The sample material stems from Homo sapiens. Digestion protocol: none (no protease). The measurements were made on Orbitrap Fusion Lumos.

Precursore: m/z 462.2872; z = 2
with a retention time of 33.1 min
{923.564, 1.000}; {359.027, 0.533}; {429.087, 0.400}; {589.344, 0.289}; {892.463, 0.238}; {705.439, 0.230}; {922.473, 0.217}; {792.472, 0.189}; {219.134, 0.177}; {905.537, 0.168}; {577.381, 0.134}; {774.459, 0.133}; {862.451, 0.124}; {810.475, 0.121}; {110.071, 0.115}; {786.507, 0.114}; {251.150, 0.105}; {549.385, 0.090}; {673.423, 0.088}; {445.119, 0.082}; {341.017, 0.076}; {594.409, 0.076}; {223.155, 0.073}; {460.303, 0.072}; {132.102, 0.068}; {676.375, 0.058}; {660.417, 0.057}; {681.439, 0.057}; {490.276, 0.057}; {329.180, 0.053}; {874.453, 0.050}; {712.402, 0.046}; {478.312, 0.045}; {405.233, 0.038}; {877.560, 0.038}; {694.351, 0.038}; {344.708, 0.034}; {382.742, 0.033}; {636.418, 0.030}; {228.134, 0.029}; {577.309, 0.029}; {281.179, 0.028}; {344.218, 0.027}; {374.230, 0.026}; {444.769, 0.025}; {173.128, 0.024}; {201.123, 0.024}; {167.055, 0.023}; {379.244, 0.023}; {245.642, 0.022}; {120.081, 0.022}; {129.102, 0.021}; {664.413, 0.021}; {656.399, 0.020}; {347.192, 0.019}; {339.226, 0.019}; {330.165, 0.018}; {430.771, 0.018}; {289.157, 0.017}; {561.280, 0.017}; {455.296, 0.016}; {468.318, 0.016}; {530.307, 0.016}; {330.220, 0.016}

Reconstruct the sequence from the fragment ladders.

The precursor ion (m/z 462.2872, charge 2+) has a neutral mass of 922.560 Da.

Reading the y ions from the C-terminus, with water plus a proton (19.018) as the start:
y1 132.102: +113.084 = L/I
y2 219.134: +87.032 = S
y3 347.192: +128.058 = Q
y ion 673.423: +326.231 = a gap, not read here
y ion 786.507: +113.084 = L/I
Last y -> MH+ (whole peptide): 137.06 = H

Take a proton (1.007) as the start and read the b series from the N-terminus:
b2 251.150: +250.143 = perhaps H + L/I (order unknown)
b3 379.244: +128.094 = K
b4 478.312: +99.068 = V
b5 577.381: +99.069 = V
b6 705.439: +128.058 = Q
b7 792.472: +87.033 = S
Taking water and the last b ion from MH+ leaves 113.08 = L/I

The matching peptide is HLKVVQSL; 922.560 Da is its calculated mass. Telling L from I takes more than these masses.

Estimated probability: 0.99
Peak labels: 110.071: imm(H); 132.102: y1; 201.123: y2-H2O; 219.134: y2; 223.155: a2; 251.150: b2; 329.180: y3-H2O; 330.165: y3-NH3; 344.218: b6-H2O²⁺; 344.708: b6-NH3²⁺; 347.192: y3; 379.244: b3; 455.296: internal KVVQ; 460.303: b4-H2O; 478.312: b4; 549.385: a5; 577.381: b5; 656.399: y6-NH3; 673.423: y6; 705.439: b6; 774.459: b7-H2O; 786.507: y7; 792.472: b7; 923.564: p